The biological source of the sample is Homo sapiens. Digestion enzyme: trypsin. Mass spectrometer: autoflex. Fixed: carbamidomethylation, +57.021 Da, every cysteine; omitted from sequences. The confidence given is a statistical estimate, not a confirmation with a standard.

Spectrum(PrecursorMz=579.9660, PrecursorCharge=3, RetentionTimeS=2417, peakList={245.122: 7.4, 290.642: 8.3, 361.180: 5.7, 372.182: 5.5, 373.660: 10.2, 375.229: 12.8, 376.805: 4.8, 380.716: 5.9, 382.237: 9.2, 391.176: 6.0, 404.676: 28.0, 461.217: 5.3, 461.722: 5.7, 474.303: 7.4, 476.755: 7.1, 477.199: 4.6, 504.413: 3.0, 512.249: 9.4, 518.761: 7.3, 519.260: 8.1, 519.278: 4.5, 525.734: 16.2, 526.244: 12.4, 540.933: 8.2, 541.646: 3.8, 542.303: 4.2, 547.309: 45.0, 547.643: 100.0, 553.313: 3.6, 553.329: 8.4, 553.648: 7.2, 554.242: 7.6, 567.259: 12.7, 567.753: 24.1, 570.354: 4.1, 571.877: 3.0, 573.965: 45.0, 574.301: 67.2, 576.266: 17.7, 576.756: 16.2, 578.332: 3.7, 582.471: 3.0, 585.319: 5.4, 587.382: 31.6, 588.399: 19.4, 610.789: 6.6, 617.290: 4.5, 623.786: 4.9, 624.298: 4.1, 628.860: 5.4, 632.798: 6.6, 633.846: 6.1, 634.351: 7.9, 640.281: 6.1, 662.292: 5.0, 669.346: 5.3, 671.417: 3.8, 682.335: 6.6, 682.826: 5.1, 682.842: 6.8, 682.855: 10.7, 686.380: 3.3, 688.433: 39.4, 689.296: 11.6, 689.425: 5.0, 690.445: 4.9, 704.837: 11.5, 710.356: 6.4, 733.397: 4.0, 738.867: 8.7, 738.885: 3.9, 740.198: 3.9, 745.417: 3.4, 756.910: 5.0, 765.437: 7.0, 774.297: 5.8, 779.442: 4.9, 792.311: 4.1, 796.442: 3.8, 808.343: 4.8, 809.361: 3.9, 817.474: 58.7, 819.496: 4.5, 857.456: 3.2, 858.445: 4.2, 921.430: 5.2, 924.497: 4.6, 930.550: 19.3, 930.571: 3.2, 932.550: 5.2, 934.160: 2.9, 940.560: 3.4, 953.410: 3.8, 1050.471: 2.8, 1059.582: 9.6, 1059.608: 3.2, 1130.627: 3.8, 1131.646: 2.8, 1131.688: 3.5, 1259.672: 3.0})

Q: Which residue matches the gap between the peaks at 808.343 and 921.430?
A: They sit 113.087 apart, and that matches leucine or isoleucine (L/I) (residue mass 113.084).

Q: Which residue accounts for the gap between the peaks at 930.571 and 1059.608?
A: Observed 129.037, residue mass 129.043, matched to glutamate (E).

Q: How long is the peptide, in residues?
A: Residues: 14.

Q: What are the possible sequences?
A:
#1 RRS[Phospho]QAELETLVLSR, confident

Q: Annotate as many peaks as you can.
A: 375.23 [y3], 474.30 [y4], 587.38 [y5], 688.43 [y6], 817.47 [y7], 930.57 [y8], 1059.61 [y9], 1130.63 [y10], 808.34 [b6], 404.68 [b6 2+], 921.43 [b7], 461.22 [b7 2+], 1050.47 [b8], 525.73 [b8 2+], 576.27 [b9 2+], 632.80 [b10 2+], 682.34 [b11 2+], 738.89 [b12 2+], 245.12 [y2-NH3], 570.35 [y5-NH3], 671.42 [y6-NH3], 704.84 [y12-NH3 2+], 382.24 [b3-H3PO4], 710.36 [b6-H3PO4], 476.76 [b8-H3PO4 2+], 567.26 [b9-H2O 2+], 567.75 [b9-NH3 2+], 624.30 [b10-NH3 2+], 733.40 [b13-H3PO4 2+], 547.31 [precursor-H3PO4 3+], 573.97 [precursor-H2O 3+], 574.30 [precursor-NH3 3+], 461.72 [b7 2+ isotope], 682.84 [b11 2+ isotope]

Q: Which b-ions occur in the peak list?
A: b6, b7, b8, b9, b10, b11 and b12.